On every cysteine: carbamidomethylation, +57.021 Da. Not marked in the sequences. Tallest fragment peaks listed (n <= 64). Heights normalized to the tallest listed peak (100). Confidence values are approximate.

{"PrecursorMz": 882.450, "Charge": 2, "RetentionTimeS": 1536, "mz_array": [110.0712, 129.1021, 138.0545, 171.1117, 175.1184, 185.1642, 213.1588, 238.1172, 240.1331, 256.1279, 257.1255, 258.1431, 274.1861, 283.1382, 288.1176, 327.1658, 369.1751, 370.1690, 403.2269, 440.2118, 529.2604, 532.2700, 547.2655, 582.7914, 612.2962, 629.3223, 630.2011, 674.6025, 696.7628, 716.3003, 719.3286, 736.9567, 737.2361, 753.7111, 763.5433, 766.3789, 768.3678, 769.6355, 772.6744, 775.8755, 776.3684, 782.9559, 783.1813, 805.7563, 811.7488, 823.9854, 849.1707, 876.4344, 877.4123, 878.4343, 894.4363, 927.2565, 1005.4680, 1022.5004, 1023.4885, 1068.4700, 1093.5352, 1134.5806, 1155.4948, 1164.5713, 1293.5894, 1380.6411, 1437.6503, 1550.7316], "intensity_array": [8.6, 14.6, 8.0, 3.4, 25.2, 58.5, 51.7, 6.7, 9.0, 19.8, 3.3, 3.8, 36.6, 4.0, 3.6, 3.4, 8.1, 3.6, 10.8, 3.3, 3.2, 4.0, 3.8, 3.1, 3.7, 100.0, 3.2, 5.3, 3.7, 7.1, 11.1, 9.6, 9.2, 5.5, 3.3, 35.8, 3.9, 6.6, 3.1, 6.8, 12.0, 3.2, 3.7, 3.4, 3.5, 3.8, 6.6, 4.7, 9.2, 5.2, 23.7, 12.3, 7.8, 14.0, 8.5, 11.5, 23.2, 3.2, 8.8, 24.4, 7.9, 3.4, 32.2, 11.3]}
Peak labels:
ion	m/z
y(1) +R	175.1184
y(2) +V	274.1861
y(3) +E	403.2269
y(4) +E	532.2700
y(5) +P	629.3223
y(6) +H	766.3789
y(7) +Q	894.4363
y(8) +Q	1022.5004
y(9) +A	1093.5352
y(9)++	547.2655
y(10) +A	1164.5713
y(10)++	582.7914
y(12) +SE	1380.6411
y(13) +G	1437.6503
y(13)++	719.3286
y(14) +L	1550.7316
y(14)++	775.8755
b(2) +VI	213.1588
b(11)	1134.5806
y(5)-NH3	612.2962
y(7)-H2O	876.4344
y(7)-NH3	877.4123
y(8)-NH3	1005.4680
a(2)	185.1642
internal-LG	171.1117
internal-LGS-H2O	240.1331
internal-LGS	258.1431
internal-SEA	288.1176
imm. H	110.0712
Match: VILGSEAAQQHPEEVR with an M+1 precursor 0.90
Molecular formula: C75H123N23O26 | Share of listed intensity explained: 70% | Protein match: Dipeptidyl peptidase 3 (DPP3, Q9NY33) | Position in protein: 126-141 | Species: Homo sapiens

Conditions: Species sampled: Homo sapiens. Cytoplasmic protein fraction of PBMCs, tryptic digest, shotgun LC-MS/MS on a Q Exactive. Sample details: material: peripheral blood mononuclear cells; treatment: inflammatory stimulation plus dexamethasone; extract: cytoplasmic proteins. Peptides were generated by digestion with trypsin. The experiment used HCD for fragmentation.